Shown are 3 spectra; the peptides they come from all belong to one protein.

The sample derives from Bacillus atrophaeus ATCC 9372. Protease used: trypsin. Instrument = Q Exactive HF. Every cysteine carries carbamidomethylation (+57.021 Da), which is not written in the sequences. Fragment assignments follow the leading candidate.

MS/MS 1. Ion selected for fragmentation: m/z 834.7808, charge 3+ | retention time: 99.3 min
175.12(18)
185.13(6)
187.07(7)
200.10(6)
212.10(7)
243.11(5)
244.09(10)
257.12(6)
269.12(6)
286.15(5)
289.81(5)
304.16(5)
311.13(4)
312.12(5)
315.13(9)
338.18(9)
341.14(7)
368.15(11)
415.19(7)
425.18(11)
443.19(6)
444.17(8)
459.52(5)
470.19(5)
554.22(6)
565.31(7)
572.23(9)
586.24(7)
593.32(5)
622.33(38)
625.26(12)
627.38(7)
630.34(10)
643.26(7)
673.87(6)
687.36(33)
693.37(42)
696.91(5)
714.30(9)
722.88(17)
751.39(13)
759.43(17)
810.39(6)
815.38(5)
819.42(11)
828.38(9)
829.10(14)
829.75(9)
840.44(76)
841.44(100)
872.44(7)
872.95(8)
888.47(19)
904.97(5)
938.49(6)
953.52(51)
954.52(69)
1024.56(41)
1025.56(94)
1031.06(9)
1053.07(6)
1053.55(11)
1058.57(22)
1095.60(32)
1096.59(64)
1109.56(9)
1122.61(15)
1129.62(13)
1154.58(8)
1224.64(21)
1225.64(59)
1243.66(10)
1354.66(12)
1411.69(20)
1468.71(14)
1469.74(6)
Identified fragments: 175.12 (y1), 304.16 (y2), 759.43 (y7), 888.47 (y8), 1058.57 (y10), 1129.62 (y11), 565.31 (y11++), 1243.66 (y12), 622.33 (y12++), 185.13 (b2), 938.49 (b8), 1122.61 (b10), 630.34 (b11++), 687.36 (b12++), 722.88 (b13++), 751.39 (b14++), 872.44 (b16++), 286.15 (y2-H2O), 1225.64 (y12-H2O), 829.10 (precursor-NH3+++), 243.11 (int NAG), 872.95 (b16++ 13C)
Sequence: ALEEPIRQ[Deamidated]IAHNAGLEGSVIVER, probability 0.90

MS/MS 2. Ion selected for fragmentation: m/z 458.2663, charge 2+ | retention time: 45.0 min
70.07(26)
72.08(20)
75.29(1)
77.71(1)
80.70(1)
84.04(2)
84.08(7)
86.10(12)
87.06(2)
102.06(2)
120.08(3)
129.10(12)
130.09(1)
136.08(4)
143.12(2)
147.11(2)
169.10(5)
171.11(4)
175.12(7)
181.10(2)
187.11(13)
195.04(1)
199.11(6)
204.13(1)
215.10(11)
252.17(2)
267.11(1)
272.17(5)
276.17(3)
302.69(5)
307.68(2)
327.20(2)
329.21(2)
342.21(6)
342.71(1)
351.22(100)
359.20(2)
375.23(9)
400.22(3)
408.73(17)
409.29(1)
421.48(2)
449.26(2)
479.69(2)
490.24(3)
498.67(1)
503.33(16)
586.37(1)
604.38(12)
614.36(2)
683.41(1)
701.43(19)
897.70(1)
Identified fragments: 175.12 (y1), 276.17 (y2), 375.23 (y3), 503.33 (y4), 252.17 (y4++), 604.38 (y5), 302.69 (y5++), 701.43 (y6), 351.22 (y6++), 408.73 (y7++), 215.10 (b2), 586.37 (y5-H2O), 342.21 (y6-H2O++), 342.71 (y6-NH3++), 400.22 (y7-NH3++), 187.11 (a2), 449.26 (precursor-H2O++), 171.11 (int PT-CO), 181.10 (int PT-H2O), 199.11 (int PT), 327.20 (int PTK), 70.07 (P immonium), 72.08 (V immonium), 84.08 (K-NH3 immonium)
Sequence: VDPTKVTR, probability 0.99

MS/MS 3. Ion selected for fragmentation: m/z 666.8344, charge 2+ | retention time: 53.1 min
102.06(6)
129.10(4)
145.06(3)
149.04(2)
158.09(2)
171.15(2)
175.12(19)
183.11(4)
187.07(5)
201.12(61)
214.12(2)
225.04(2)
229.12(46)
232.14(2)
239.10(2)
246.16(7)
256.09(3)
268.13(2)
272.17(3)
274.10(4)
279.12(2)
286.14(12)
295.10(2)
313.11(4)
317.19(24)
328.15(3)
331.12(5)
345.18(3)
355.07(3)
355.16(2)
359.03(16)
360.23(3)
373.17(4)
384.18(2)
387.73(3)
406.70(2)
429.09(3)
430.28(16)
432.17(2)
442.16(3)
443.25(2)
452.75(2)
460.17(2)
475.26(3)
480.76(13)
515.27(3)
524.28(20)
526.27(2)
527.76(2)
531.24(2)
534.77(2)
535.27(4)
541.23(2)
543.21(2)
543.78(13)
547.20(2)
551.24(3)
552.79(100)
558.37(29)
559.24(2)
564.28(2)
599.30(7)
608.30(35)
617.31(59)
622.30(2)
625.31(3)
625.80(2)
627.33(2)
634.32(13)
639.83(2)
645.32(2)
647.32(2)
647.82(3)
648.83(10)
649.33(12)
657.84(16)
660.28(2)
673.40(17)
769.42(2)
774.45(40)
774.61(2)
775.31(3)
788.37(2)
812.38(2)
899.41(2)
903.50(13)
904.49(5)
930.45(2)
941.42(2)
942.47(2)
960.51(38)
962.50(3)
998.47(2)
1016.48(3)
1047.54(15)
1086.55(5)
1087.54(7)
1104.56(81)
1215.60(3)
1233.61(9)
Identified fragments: 175.12 (y1), 246.16 (y2), 317.19 (y3), 430.28 (y4), 558.37 (y5), 673.40 (y6), 774.45 (y7), 387.73 (y7++), 903.50 (y8), 960.51 (y9), 480.76 (y9++), 1047.54 (y10), 524.28 (y10++), 1104.56 (y11), 552.79 (y11++), 1233.61 (y12), 617.31 (y12++), 229.12 (b2), 286.14 (b3), 373.17 (b4), 559.24 (b6), 660.28 (b7), 775.31 (b8), 1016.48 (b10), 158.09 (y1-NH3), 443.25 (y8-H2O++), 515.27 (y10-H2O++), 1086.55 (y11-H2O), 543.78 (y11-H2O++), 1215.60 (y12-H2O), 608.30 (y12-H2O++), 268.13 (b3-H2O), 355.16 (b4-H2O), 541.23 (b6-H2O), 201.12 (a2), 345.18 (a4), 531.24 (a6), 657.84 (precursor-H2O++), 145.06 (int GS), 187.07 (int EG), 256.09 (int EGS-H2O), 274.10 (int EGS), 331.12 (int EGSG), 102.06 (E immonium)
Sequence: VEGSGETDKIAAR, probability 0.90

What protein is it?
Chaperonin GroEL (groEL, A0ABM5LTA9).

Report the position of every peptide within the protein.
VEGSGETDKIAAR (331-343), ALEEPIRQIAHNAGLEGSVIVER (443-465), VDPTKVTR (491-498).

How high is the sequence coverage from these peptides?
They account for 44 of the protein's 544 residues (8%).